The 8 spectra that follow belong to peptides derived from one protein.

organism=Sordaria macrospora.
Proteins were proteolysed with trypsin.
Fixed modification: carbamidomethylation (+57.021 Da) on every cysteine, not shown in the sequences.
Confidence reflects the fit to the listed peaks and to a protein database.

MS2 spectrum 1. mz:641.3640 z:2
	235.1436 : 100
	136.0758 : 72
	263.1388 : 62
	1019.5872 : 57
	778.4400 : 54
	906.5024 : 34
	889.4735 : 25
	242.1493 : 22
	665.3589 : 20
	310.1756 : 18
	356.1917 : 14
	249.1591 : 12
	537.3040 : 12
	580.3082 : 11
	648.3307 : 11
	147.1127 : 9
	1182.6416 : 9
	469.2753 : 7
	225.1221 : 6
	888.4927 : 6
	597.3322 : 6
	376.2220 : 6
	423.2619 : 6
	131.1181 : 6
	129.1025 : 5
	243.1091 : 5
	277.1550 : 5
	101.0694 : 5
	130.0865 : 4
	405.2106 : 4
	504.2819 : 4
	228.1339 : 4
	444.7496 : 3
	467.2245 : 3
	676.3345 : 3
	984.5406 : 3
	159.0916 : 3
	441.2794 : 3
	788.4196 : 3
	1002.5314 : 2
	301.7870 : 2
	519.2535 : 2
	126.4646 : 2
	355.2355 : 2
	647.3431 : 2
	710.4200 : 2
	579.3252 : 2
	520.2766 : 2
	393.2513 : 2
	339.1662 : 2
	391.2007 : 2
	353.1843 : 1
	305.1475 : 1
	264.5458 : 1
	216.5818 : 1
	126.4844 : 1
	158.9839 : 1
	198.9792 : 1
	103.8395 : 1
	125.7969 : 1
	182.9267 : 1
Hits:
* VYLQLQNIYK - 99%
Peak labels: 147.1127 = y1; 310.1756 = y2; 423.2619 = y3; 537.3040 = y4; 665.3589 = y5; 778.4400 = y6; 906.5024 = y7; 1019.5872 = y8; 1182.6416 = y9; 263.1388 = b2; 376.2220 = b3; 504.2819 = b4; 129.1025 = y1-H2O; 130.0865 = y1-NH3; 520.2766 = y4-NH3; 648.3307 = y5-NH3; 889.4735 = y7-NH3; 235.1436 = a2; 228.1339 = int NI; 242.1493 = int LQ; 243.1091 = int QN; 249.1591 = int YL-CO; 277.1550 = int YL; 355.2355 = int LQL; 356.1917 = int LQN; 405.2106 = int YLQ; 469.2753 = int LQNI; 519.2535 = int QNIY; 101.0694 = imm Q; 136.0758 = imm Y

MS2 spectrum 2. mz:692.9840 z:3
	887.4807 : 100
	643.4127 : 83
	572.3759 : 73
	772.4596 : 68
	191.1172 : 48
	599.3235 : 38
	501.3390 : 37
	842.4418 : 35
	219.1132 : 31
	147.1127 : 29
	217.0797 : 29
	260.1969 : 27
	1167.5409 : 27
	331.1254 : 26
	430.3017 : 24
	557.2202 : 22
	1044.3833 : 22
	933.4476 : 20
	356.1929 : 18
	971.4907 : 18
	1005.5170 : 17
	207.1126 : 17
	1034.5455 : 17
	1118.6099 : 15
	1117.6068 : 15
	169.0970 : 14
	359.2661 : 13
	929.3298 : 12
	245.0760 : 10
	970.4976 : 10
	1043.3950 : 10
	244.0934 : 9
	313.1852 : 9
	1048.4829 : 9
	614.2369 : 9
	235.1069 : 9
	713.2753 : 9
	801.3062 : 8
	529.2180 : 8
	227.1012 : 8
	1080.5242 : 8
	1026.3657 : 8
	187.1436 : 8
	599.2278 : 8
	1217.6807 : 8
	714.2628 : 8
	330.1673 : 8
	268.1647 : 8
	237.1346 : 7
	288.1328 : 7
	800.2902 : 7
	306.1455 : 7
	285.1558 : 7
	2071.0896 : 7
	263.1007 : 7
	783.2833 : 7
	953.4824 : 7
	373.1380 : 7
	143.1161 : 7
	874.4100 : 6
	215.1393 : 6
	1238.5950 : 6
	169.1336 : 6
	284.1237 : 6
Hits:
* TDNPEGGEENFDEAAAAVLK - 99%
Peak labels: 147.1127 = y1; 260.1969 = y2; 359.2661 = y3; 430.3017 = y4; 501.3390 = y5; 572.3759 = y6; 643.4127 = y7; 772.4596 = y8; 887.4807 = y9; 1034.5455 = y10; 217.0797 = b2; 331.1254 = b3; 557.2202 = b5; 614.2369 = b6; 800.2902 = b8; 929.3298 = b9; 1043.3950 = b10; 783.2833 = b8-NH3; 1026.3657 = b10-NH3; 227.1012 = int PE; 235.1069 = int FD-CO; 244.0934 = int EN; 245.0760 = int DE; 263.1007 = int FD; 284.1237 = int PEG; 285.1558 = int AAAA; 313.1852 = int AAAV; 373.1380 = int EEN; 599.2278 = int PEGGEE

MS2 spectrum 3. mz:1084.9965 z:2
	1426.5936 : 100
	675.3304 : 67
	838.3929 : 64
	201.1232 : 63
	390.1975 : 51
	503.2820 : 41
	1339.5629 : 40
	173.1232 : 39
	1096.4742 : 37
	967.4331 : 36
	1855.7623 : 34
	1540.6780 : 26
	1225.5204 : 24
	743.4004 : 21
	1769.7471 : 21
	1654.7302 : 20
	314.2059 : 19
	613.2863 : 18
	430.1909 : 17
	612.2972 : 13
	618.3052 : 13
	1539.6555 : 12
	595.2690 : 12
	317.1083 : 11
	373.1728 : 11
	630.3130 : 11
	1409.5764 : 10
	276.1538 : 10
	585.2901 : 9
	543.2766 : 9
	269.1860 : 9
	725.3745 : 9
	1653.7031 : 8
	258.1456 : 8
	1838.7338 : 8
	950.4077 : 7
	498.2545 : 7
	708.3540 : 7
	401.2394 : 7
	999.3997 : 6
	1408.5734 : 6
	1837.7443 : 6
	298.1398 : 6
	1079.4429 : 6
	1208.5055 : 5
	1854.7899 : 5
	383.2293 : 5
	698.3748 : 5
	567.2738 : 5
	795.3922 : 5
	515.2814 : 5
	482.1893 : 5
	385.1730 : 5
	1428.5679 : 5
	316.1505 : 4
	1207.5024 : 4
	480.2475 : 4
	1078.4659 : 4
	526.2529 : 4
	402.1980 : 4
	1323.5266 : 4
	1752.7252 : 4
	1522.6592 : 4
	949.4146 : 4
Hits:
* SLLSDNLSNEEEYGDINEK - 99%
Peak labels: 276.1538 = y2; 390.1975 = y3; 503.2820 = y4; 618.3052 = y5; 675.3304 = y6; 838.3929 = y7; 967.4331 = y8; 1096.4742 = y9; 1225.5204 = y10; 1339.5629 = y11; 1426.5936 = y12; 1653.7031 = y14; 1855.7623 = y16; 201.1232 = b2; 314.2059 = b3; 401.2394 = b4; 630.3130 = b6; 743.4004 = b7; 258.1456 = y2-H2O; 373.1728 = y3-NH3; 949.4146 = y8-H2O; 950.4077 = y8-NH3; 1078.4659 = y9-H2O; 1079.4429 = y9-NH3; 1207.5024 = y10-H2O; 1208.5055 = y10-NH3; 1408.5734 = y12-H2O; 1409.5764 = y12-NH3; 1522.6592 = y13-NH3; 1838.7338 = y16-NH3; 383.2293 = b4-H2O; 498.2545 = b5-H2O; 612.2972 = b6-H2O; 613.2863 = b6-NH3; 725.3745 = b7-H2O; 298.1398 = int LSD-H2O; 316.1505 = int LSD; 317.1083 = int SDN; 430.1909 = int LSDN

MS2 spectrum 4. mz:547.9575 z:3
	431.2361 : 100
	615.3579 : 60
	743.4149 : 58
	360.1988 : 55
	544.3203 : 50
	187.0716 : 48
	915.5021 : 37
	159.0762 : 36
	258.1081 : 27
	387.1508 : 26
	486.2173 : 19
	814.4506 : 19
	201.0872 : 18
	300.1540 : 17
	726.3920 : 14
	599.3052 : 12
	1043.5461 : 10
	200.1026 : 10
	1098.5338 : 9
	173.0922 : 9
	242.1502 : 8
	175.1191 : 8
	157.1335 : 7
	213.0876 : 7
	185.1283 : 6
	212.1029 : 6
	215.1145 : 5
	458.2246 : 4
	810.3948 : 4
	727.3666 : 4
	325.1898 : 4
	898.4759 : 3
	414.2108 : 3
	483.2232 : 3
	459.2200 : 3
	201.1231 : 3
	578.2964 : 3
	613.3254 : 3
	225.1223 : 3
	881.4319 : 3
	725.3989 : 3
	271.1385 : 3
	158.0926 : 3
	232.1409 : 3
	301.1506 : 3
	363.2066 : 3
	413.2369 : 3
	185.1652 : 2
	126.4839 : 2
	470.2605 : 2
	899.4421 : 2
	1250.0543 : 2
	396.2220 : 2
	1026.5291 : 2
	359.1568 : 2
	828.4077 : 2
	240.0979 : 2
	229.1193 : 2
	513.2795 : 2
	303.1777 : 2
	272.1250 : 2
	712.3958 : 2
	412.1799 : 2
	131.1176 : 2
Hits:
* DAAEVLQTAQAIAGAGR - 99%
Peak labels: 175.1191 = y1; 232.1409 = y2; 303.1777 = y3; 360.1988 = y4; 431.2361 = y5; 544.3203 = y6; 615.3579 = y7; 743.4149 = y8; 814.4506 = y9; 915.5021 = y10; 187.0716 = b2; 258.1081 = b3; 387.1508 = b4; 486.2173 = b5; 599.3052 = b6; 727.3666 = b7; 828.4077 = b8; 899.4421 = b9; 1098.5338 = b11; 158.0926 = y1-NH3; 215.1145 = y2-NH3; 414.2108 = y5-NH3; 726.3920 = y8-NH3; 898.4759 = y10-NH3; 1026.5291 = y11-NH3; 513.2795 = y11-H2O++; 240.0979 = b3-H2O; 810.3948 = b8-H2O; 881.4319 = b9-H2O; 159.0762 = a2; 359.1568 = a4; 458.2246 = a5; 157.1335 = int AI-CO; 173.0922 = int TA; 185.1283 = int AI; 200.1026 = int AQ; 201.0872 = int AE; 201.1231 = int EV-CO; 229.1193 = int EV; 242.1502 = int LQ; 271.1385 = int AQA; 272.1250 = int AAE; 300.1540 = int AEV; 301.1506 = int QTA; 413.2369 = int AEVL; 470.2605 = int EVLQ

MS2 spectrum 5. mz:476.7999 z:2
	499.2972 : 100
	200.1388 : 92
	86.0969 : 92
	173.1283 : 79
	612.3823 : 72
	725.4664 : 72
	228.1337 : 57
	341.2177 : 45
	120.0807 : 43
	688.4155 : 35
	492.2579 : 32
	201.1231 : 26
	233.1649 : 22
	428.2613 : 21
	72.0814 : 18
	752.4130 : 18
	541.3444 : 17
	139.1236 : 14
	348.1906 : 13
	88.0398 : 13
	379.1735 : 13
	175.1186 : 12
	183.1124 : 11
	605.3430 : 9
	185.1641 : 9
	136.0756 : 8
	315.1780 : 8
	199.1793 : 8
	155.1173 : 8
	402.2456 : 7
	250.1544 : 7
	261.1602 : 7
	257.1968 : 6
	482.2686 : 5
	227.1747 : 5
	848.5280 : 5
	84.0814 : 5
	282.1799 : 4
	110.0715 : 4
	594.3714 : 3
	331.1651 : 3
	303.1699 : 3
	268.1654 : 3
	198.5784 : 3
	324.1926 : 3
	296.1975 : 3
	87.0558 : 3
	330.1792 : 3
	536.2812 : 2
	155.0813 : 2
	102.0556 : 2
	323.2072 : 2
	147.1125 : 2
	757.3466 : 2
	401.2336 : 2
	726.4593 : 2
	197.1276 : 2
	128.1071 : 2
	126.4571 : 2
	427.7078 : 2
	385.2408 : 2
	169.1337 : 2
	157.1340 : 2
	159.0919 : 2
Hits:
* NLILPGIGR - 99%
Peak labels: 175.1186 = y1; 402.2456 = y4; 499.2972 = y5; 250.1544 = y5++; 612.3823 = y6; 725.4664 = y7; 228.1337 = b2; 341.2177 = b3; 482.2686 = y5-NH3; 323.2072 = b3-H2O; 324.1926 = b3-NH3; 87.0558 = a1; 200.1388 = a2; 155.0813 = int PG; 199.1793 = int LI-CO; 227.1747 = int LI; 268.1654 = int LPG; 86.0969 = imm L/I
Likely interfering peptide: SIFIIGM[Oxidation]R (2+, m/z 476.77): 201.1231 = b2; 348.1906 = b3; 379.1735 = y3; 492.2579 = y4; 605.3430 = y5; 752.4130 = y6

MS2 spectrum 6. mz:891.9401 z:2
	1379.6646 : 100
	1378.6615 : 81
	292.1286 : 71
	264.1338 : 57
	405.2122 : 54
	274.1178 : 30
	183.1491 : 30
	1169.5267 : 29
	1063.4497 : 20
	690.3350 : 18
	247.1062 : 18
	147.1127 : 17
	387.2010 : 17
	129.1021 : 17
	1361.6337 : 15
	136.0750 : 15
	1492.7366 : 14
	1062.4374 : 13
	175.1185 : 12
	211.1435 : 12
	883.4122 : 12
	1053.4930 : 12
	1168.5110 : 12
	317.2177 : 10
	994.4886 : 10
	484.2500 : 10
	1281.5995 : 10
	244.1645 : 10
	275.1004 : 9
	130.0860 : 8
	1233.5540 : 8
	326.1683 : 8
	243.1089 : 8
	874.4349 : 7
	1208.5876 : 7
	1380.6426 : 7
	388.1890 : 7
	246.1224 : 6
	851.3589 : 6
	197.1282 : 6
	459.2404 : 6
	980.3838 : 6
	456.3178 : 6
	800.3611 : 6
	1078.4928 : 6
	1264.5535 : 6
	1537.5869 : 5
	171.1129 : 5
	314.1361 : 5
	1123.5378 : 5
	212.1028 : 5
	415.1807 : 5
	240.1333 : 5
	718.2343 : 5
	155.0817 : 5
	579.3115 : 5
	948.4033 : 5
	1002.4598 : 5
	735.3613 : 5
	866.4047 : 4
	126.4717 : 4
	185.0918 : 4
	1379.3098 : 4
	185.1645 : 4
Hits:
* QYIPIDNTCVFDGIK - 99%
Peak labels: 147.1127 = y1; 317.2177 = y3; 579.3115 = y5; 1053.4930 = y9; 1281.5995 = y11; 1378.6615 = y12; 292.1286 = b2; 405.2122 = b3; 129.1021 = y1-H2O; 130.0860 = y1-NH3; 1361.6337 = y12-NH3; 274.1178 = b2-H2O; 275.1004 = b2-NH3; 387.2010 = b3-H2O; 388.1890 = b3-NH3; 484.2500 = b4-H2O; 264.1338 = a2; 171.1129 = int GI; 183.1491 = int IP-CO; 211.1435 = int IP; 326.1683 = int PID; 136.0750 = imm Y; 1379.6646 = y12 isotope

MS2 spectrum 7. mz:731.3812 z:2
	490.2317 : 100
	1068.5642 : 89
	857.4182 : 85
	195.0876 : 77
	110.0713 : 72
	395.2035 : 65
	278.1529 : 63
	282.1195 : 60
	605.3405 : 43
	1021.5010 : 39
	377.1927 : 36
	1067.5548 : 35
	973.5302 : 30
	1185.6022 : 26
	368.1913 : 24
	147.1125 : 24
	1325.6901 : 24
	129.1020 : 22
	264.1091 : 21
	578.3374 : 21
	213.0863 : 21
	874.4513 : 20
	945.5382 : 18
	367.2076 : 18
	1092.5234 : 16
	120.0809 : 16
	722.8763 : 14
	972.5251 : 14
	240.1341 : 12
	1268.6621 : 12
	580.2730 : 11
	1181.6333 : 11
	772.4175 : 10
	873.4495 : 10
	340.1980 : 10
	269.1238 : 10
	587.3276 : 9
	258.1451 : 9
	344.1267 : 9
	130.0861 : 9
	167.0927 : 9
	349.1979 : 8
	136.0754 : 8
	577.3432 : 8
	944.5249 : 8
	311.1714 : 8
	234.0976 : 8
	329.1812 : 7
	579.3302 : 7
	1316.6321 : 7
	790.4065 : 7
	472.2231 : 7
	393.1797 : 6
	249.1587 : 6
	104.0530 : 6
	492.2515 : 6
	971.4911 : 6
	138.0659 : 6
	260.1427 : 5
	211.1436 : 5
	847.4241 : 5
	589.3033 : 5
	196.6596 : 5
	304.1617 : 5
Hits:
* HGSLPLPGNVPDMK - 99%
Peak labels: 147.1125 = y1; 278.1529 = y2; 393.1797 = y3; 490.2317 = y4; 589.3033 = y5; 857.4182 = y8; 1067.5548 = y10; 195.0876 = b2; 282.1195 = b3; 395.2035 = b4; 492.2515 = b5; 605.3405 = b6; 873.4495 = b9; 972.5251 = b10; 129.1020 = y1-H2O; 130.0861 = y1-NH3; 260.1427 = y2-H2O; 472.2231 = y4-H2O; 264.1091 = b3-H2O; 377.1927 = b4-H2O; 587.3276 = b6-H2O; 167.0927 = a2; 367.2076 = a4; 577.3432 = a6; 944.5249 = a10; 211.1436 = int LP; 213.0863 = int PD; 240.1341 = int GSL-H2O; 258.1451 = int GSL; 269.1238 = int PGN; 311.1714 = int NVP; 344.1267 = int PDM; 368.1913 = int PGNV; 580.2730 = int PGNVPD; 104.0530 = imm M; 110.0713 = imm H

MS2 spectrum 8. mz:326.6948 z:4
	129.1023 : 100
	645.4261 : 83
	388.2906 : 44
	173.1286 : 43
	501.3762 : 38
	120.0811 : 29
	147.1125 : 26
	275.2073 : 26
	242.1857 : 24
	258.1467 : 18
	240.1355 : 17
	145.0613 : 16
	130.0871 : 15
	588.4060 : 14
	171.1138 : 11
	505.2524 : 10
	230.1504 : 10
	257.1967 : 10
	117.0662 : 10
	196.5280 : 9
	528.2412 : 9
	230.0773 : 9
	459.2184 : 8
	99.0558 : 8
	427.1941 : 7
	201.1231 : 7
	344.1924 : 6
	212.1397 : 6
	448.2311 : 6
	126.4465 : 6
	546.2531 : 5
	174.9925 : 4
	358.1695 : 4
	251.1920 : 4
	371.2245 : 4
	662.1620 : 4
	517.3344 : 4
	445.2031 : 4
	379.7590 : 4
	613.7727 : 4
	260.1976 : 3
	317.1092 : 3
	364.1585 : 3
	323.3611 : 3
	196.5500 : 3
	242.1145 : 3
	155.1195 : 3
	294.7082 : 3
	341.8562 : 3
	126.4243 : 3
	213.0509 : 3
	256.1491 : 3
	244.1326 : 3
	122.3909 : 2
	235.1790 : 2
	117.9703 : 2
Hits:
* TKNDSLGSLLKK - 99%
Peak labels: 147.1125 = y1; 275.2073 = y2; 388.2906 = y3; 501.3762 = y4; 251.1920 = y4++; 588.4060 = y5; 294.7082 = y5++; 645.4261 = y6; 379.7590 = y7++; 230.1504 = b2; 344.1924 = b3; 459.2184 = b4; 546.2531 = b5; 129.1023 = y1-H2O; 130.0871 = y1-NH3; 257.1967 = y2-H2O; 212.1397 = b2-H2O; 528.2412 = b5-H2O; 117.0662 = int GS-CO; 145.0613 = int GS; 171.1138 = int LG; 173.1286 = int SL-CO; 201.1231 = int SL; 230.0773 = int ND; 240.1355 = int SLG-H2O; 242.1857 = int LK; 258.1467 = int SLG; 317.1092 = int NDS; 358.1695 = int KND; 445.2031 = int KNDS

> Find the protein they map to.
NEDD8-activating enzyme E1 regulatory subunit (SMACR_03792, A0A8S9A5Z7).

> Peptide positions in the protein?
NLILPGIGR (60-68), TKNDSLGSLLKK (120-131), TDNPEGGEENFDEAAAAVLK (270-289), HGSLPLPGNVPDMK (332-345), VYLQLQNIYK (350-359), DAAEVLQTAQAIAGAGR (365-381), SLLSDNLSNEEEYGDINEK (470-488), QYIPIDNTCVFDGIK (526-540).

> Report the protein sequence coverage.
They account for 116 of the protein's 548 residues (21%).